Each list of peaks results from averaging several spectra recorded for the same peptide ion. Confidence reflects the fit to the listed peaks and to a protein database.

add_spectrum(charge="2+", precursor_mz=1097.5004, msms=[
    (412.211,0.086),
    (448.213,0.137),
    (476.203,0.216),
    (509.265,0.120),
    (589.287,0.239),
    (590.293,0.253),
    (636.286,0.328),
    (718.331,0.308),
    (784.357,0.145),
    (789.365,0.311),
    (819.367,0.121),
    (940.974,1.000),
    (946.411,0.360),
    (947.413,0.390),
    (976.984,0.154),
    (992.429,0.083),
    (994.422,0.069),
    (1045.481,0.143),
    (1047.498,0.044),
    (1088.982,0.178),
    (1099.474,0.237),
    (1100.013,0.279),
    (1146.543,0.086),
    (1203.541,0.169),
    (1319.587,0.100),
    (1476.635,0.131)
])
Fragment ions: {"y6": 636.286, "y8 +YF": 946.411, "y9 +V": 1045.481, "y10 +T": 1146.543, "y11 +G": 1203.541, "y14 +ASD": 1476.635, "b5": 476.203, "b6 +I": 589.287, "b7 +E": 718.331, "b8 +A": 789.365, "a5": 448.213, "parent-NH3++": 1088.982, "y8 isotope": 947.413}
Possible peptides:
  FADAAIEASDGTVYFSDASTR | 0.90
Modifications: none
Elemental formula: C95H140N24O36
Calculated mass: 2192.9862 Da

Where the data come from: The sample derives from Zea mays. Fragmented by CID.